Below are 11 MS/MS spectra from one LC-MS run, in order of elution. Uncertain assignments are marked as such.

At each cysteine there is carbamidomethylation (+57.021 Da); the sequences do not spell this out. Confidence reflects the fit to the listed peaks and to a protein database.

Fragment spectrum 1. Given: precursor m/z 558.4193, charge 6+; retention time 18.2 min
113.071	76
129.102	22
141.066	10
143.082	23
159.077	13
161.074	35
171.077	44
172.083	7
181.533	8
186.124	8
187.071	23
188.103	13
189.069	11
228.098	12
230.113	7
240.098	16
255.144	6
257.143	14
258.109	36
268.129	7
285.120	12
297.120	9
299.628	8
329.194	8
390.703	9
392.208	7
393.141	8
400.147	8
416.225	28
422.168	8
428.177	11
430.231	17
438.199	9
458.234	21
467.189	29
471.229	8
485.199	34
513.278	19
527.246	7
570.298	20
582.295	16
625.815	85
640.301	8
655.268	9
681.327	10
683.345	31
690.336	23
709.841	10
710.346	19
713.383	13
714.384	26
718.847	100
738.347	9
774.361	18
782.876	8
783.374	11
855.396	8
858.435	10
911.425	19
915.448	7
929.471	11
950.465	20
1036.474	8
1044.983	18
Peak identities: 329.194 = y3, 416.225 = y4, 513.278 = y5, 257.143 = y5(2+), 570.298 = y6, 683.345 = y7, 390.703 = y8(2+), 950.465 = y10, 582.295 = y12(2+), 625.815 = y13(2+), 690.336 = y14(2+), 718.847 = y15(2+), 782.876 = y16(2+), 911.425 = y19(2+), 640.301 = y20(3+), 1044.983 = y22(2+), 189.069 = b2, 255.144 = y2-17, 681.327 = y14-18(2+), 709.841 = y15-18(2+), 774.361 = y16-17(2+), 1036.474 = y22-17(2+), 161.074 = a2, 143.082 = internal P(ox)G-28, 159.077 = internal GE-28, 171.077 = internal P(ox)G, 186.124 = internal GK, 187.071 = internal GE, 228.098 = internal P(ox)GG, 240.098 = internal P(ox)GS-18, 258.109 = internal P(ox)GS, 268.129 = internal P(ox)GP, 285.120 = internal P(ox)GN, 400.147 = internal P(ox)GND, 428.177 = internal P(ox)GSP(ox)G, 438.199 = internal P(ox)GPP(ox)G, 485.199 = internal P(ox)GSP(ox)GG, 783.374 = y16(2+) M+1
Peptide matches:
1. GMP(ox)GSP(ox)GGP(ox)GNDGKP(ox)GPP(ox)GSQGESGRP(ox)GPP(ox)GPSGPR (40%)
2. anything else (60%)

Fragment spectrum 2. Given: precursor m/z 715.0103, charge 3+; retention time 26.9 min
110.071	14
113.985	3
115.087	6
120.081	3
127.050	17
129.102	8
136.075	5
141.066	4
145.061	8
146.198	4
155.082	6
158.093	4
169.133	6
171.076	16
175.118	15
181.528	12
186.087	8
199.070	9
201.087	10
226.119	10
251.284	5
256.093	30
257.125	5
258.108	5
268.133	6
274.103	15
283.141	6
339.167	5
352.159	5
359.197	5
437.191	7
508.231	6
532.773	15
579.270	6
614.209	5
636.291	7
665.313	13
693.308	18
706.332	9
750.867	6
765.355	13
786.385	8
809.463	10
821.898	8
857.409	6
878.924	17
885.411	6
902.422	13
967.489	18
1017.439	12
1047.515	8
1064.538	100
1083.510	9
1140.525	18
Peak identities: 175.118 = y1, 967.489 = y9, 1064.538 = y10, 532.773 = y10(2+), 750.867 = y15(2+), 786.385 = y16(2+), 821.898 = y17(2+), 878.924 = y19(2+), 145.061 = b2, 274.103 = b3, 885.411 = b11, 158.093 = y1-17, 1047.515 = y10-17, 127.050 = b2-18, 256.093 = b3-18, 636.291 = b15-18(2+), 857.409 = a11, 171.076 = internal P(ox)G, 186.087 = internal GQ, 257.125 = internal AGQ, 110.071 = imm H, 136.075 = imm Y
Peptide matches:
1. GSELGGAAGQGGHPP(ox)GYTSLASR (35%)
2. anything else (65%)

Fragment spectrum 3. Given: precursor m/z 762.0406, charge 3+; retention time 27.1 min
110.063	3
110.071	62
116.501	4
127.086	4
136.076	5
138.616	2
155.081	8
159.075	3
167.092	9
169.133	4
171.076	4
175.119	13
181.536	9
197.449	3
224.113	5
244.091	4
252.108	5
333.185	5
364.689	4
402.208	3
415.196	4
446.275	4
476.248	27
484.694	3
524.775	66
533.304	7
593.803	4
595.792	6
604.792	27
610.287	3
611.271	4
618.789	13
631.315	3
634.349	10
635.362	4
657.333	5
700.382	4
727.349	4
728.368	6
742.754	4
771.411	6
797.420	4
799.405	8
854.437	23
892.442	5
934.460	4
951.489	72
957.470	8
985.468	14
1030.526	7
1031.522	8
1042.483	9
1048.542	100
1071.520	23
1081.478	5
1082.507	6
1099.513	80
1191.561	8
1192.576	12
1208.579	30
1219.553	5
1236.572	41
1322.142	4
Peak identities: 175.119 = y1, 333.185 = y3, 446.275 = y4, 533.304 = y5, 634.349 = y6, 797.420 = y7, 854.437 = y8, 951.489 = y9, 476.248 = y9(2+), 1048.542 = y10, 524.775 = y10(2+), 657.333 = b7, 728.368 = b8, 364.689 = b8(2+), 799.405 = b9, 985.468 = b11, 1042.483 = b12, 1099.513 = b13, 1236.572 = b14, 618.789 = b14(2+), 934.460 = y9-17, 1030.526 = y10-18, 1031.522 = y10-17, 1219.553 = b14-17, 771.411 = a9, 957.470 = a11, 1071.520 = a13, 1208.579 = a14, 127.086 = internal PG-28, 155.081 = internal PG, 159.075 = internal AS, 244.091 = internal GQ(deam)G, 252.108 = internal GGH, 415.196 = internal PPGY, 110.071 = imm H, 136.076 = imm Y
Peptide matches:
1. RGSELGGAAGQ(deam)GGHPPGYTSLASR (98%)
Modifications: deamidation on Q11; Theoretical neutral mass: 2283.0992 Da; Explained intensity: 82%

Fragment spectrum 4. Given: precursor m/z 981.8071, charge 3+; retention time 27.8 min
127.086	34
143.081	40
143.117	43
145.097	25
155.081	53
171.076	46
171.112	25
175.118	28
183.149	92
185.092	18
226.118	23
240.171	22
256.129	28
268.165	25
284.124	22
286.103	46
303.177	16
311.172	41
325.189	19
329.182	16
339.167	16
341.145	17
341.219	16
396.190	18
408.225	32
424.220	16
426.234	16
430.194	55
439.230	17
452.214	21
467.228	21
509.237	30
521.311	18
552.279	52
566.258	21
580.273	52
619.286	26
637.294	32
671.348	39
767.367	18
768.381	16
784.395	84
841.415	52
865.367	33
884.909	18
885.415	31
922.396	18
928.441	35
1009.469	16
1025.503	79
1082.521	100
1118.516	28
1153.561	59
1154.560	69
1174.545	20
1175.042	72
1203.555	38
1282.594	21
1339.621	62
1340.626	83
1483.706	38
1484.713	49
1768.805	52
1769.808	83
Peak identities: nothing assigned
Peptide matches: none found

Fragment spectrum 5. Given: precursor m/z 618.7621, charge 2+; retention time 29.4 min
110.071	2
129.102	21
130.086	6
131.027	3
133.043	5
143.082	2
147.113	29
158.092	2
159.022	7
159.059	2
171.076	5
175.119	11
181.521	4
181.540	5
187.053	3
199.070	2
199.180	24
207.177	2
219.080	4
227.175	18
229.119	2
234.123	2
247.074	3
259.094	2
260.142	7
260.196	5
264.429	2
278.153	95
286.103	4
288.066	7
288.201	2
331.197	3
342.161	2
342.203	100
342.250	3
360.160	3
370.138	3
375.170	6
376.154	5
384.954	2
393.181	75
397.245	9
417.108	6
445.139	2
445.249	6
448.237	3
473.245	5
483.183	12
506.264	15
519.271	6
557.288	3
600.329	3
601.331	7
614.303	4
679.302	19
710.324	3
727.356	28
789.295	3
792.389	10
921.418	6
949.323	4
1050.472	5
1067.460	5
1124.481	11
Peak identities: nothing assigned
Peptide matches: unassigned

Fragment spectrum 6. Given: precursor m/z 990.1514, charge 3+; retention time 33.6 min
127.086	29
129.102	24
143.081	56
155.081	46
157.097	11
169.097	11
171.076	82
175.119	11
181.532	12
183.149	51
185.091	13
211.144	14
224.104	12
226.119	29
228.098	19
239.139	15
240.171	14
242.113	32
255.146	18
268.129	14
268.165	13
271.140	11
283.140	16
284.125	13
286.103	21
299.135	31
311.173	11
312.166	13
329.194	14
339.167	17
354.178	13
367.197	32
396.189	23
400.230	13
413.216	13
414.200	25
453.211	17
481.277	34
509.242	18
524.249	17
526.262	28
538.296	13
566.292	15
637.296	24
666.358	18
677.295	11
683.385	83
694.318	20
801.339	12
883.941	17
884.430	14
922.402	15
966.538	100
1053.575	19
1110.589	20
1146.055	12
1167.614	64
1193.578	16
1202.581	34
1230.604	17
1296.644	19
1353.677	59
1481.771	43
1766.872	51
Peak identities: 175.119 = y1, 329.194 = y3, 400.230 = y4, 683.385 = y7, 966.538 = y10, 1053.575 = y11, 1110.589 = y12, 1167.614 = y13, 1296.644 = y14, 1353.677 = y15, 1481.771 = y16, 1766.872 = y19, 883.941 = y19(2+), 1230.604 = y27(2+), 171.076 = b2, 242.113 = b3, 299.135 = b4, 396.189 = b5, 566.292 = b7, 1202.581 = b14, 255.146 = y2-17, 312.166 = y3-17, 666.358 = y7-17, 1193.578 = y26-17(2+), 224.104 = b3-18, 143.081 = a2, 271.140 = a4, 538.296 = a7, 127.086 = internal GP-28, 155.081 = internal GP, 157.097 = internal P(ox)A-28, 169.097 = internal PA, 183.149 = internal PI-28, 185.091 = internal P(ox)A, 211.144 = internal PI, 226.119 = internal AGP, 268.129 = internal P(ox)GP, 268.165 = internal GPI, 283.140 = internal GPAG, 284.125 = internal GP(ox)P(ox), 286.103 = internal P(ox)GD, 339.167 = internal P(ox)AGP, 354.178 = internal PAGQ, 414.200 = internal P(ox)GDK, 524.249 = internal P(ox)GPAGQ
Peptide matches:
1. GP(ox)AGPIGP(ox)P(ox)GPAGQP(ox)GDKGEGGSP(ox)GLP(ox)GIAGPR (30%)
2. GP(ox)AGPIGPP(ox)GP(ox)AGQP(ox)GDKGEGGSP(ox)GLP(ox)GIAGPR (30%)
3. anything else (40%)
Same sequence; the site is what is uncertain.

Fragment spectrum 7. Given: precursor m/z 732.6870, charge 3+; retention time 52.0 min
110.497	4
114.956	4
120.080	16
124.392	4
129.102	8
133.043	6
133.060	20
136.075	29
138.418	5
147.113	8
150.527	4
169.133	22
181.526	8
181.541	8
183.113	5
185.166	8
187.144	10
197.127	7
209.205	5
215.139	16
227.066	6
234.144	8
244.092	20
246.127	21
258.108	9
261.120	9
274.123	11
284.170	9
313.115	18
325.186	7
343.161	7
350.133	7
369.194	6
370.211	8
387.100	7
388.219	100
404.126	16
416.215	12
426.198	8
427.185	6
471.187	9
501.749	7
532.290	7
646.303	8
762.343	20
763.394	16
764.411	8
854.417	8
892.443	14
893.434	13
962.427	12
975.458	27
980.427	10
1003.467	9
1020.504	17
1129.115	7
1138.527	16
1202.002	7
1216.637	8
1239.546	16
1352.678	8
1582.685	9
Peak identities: 147.113 = y1, 234.144 = y2, 388.219 = y4, 763.394 = y7, 892.443 = y8, 1020.504 = y9, 1216.637 = y11, 215.139 = b2, 980.427 = b10, 129.102 = y1-18, 370.211 = y4-18, 1003.467 = y9-17, 501.749 = y9-18(2+), 197.127 = b2-18, 962.427 = b10-18, 187.144 = a2, 325.186 = internal PVQ, 350.133 = internal YGE, 120.080 = imm F, 136.075 = imm Y
Peptide matches:
1. ITYGETGGNSPVQEFT(fo)VPGSK (40%)
2. anything else (60%)

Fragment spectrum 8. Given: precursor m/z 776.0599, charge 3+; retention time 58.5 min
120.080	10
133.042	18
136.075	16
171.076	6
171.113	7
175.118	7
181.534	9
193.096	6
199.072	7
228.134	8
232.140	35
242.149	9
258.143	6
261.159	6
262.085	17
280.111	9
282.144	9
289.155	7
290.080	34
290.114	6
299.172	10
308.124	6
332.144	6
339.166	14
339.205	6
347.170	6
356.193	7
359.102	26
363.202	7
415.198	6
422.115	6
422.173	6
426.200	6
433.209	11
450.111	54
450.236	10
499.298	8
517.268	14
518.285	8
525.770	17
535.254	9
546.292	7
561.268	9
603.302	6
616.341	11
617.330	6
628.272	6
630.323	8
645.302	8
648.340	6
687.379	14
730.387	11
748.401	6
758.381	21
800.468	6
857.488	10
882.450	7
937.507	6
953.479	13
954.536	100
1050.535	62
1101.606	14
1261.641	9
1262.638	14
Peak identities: 175.118 = y1, 499.298 = y4, 882.450 = y8, 953.479 = y9, 1050.535 = y10, 525.770 = y10(2+), 332.144 = b3, 603.302 = b6, 356.193 = y6-17(2+), 433.209 = y8-17(2+), 120.080 = imm F
Peptide matches:
1. TETITGFQVDAIPAN(-nh3)GQTPVQR (20%)
2. TETITGFQVDAIPANGQ(-nh3)TPVQR (15%)
3. anything else (65%)
Same sequence; the site is what is uncertain.

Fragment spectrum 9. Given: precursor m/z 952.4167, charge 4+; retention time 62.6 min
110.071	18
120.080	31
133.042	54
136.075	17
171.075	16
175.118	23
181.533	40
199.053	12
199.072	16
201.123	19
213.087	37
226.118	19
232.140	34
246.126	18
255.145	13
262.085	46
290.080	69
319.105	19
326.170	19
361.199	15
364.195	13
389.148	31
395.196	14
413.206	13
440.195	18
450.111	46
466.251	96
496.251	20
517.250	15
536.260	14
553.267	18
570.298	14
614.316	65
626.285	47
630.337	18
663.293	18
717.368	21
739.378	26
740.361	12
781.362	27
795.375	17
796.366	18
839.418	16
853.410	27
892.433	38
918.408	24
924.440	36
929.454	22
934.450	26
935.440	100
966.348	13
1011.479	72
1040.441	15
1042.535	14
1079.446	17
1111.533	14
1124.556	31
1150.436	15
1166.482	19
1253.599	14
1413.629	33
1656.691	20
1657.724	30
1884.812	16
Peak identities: 175.118 = y1, 232.140 = y2, 466.251 = y4, 626.285 = y5, 739.378 = y6, 853.410 = y7, 924.440 = y8, 1011.479 = y9, 1124.556 = y10, 1253.599 = y11, 1413.629 = y12, 1656.691 = y14, 1884.812 = y16, 290.080 = b2, 450.111 = b3, 966.348 = b8, 1079.446 = b9, 1166.482 = b10, 133.042 = a1, 262.085 = a2, 201.123 = internal LS, 213.087 = internal PN(deam), 319.105 = internal SAC, 326.170 = internal PN(deam)I, 389.148 = internal CID, 517.250 = internal PPGHQ, 630.337 = internal PPGHQL, 110.071 = imm H
Peptide matches:
1. CECPPGHQLSPN(deam)ISACIDINECELSANLCPHGR (60%)
2. CECPPGHQLSPNISACIDIN(deam)ECELSANLCPHGR (25%)

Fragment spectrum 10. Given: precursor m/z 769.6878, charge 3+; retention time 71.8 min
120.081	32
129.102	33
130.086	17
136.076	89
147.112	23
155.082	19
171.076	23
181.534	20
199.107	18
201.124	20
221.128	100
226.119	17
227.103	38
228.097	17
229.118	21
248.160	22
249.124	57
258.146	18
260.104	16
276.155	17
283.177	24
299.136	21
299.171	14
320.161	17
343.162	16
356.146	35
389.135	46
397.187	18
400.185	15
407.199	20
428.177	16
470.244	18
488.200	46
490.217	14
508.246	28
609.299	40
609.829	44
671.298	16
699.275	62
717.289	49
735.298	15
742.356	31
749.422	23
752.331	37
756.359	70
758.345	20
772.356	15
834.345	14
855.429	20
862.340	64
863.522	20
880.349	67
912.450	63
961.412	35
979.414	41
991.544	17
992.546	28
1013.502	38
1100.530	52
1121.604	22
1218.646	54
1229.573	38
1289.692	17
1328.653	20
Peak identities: 147.112 = y1, 276.155 = y2, 407.199 = y3, 508.246 = y4, 609.299 = y5, 756.359 = y6, 855.429 = y7, 912.450 = y8, 1013.502 = y9, 1100.530 = y10, 1229.573 = y11, 1328.653 = y12, 260.104 = b2, 717.289 = b7, 880.349 = b8, 979.414 = b9, 129.102 = y1-18, 130.086 = y1-17, 258.146 = y2-18, 699.275 = b7-18, 862.340 = b8-18, 961.412 = b9-18, 201.124 = internal VE-28, 221.128 = internal FT-28, 229.118 = internal VE, 249.124 = internal FT, 120.081 = imm F, 136.076 = imm Y
Peptide matches:
1. W(ox)GEAGAEYVVESTGVFTTMEK (70%)
2. anything else (30%)

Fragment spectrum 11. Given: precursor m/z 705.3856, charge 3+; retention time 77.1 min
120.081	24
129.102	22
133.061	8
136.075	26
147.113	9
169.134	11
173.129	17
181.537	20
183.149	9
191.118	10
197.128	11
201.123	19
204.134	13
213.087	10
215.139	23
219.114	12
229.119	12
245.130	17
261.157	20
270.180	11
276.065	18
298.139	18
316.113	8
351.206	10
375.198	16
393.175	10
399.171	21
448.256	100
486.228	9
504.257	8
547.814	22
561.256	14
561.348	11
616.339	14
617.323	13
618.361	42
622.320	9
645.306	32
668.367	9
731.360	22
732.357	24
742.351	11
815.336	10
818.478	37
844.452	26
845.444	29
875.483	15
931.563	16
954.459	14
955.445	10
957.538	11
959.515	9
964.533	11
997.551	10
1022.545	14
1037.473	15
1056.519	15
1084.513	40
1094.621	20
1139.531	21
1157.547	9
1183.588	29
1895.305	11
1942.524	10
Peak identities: 147.113 = y1, 204.134 = y2, 351.206 = y3, 448.256 = y4, 561.348 = y5, 618.361 = y6, 818.478 = y8, 931.563 = y9, 668.367 = b6, 1084.513 = b10, 1183.588 = b11, 129.102 = y1-18, 1056.519 = a10, 316.113 = internal EGE, 120.081 = imm F
Peptide matches:
1. KLPS(fo)DVTEGEVISLGLPFGK (35%)
2. (fo)-KLPSDVTEGEVISLGLPFGK (15%)
3. K(fo)LPSDVTEGEVISLGLPFGK (10%)
4. anything else (40%)
Same sequence; the site is what is uncertain.

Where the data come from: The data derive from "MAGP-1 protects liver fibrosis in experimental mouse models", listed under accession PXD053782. The sample was sourced from Mus musculus. Sample details: material: liver extracellular matrix scaffold; genotype: wild type (Mfap2+/+ littermate); treatment: carbon tetrachloride (CCl4) injection; time: 8 weeks of CCl4; extract: decellularized insoluble matrix, in-solution digest. Peptides were generated by digestion with trypsin. Fragment spectra were generated by HCD and measured on LTQ Orbitrap Elite.